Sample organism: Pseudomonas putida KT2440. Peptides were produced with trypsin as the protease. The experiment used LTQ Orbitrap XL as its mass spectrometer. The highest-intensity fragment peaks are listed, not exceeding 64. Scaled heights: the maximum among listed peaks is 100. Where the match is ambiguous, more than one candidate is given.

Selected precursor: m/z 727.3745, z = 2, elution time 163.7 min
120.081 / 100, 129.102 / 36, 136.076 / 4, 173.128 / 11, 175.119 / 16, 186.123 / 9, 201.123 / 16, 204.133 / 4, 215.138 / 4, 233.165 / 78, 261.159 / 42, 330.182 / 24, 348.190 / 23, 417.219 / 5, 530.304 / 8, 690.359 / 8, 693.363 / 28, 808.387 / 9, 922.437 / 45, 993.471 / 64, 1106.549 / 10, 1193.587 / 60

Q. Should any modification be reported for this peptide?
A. Modifications to report: none.

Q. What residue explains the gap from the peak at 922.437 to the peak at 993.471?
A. For a gap of 71.034, the match is alanine (A), with residue mass 71.037.

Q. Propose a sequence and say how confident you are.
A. FLSLANDYLNQR
Match confidence: 99%
Could also be: none close

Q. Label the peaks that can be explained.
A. [(120.081, "imm. F"), (233.165, "a2"), (993.471, "y8"), (1193.587, "y10"), (922.437, "y7"), (261.159, "b2"), (693.363, "y5"), (330.182, "b3-H2O"), (348.190, "b3"), (201.123, "LS internal"), (175.119, "y1"), (173.128, "LS-CO internal"), (1106.549, "y9"), (808.387, "y6"), (530.304, "y4"), (417.219, "y3"), (136.076, "imm. Y")]

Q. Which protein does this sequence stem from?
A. PIN like domain-containing protein (PP_3067, Q88ID2), residues 290 to 301.

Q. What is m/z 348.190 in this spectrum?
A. What appears at m/z 348.190 is b3, namely the first 3 residues (FLS), charge 1+.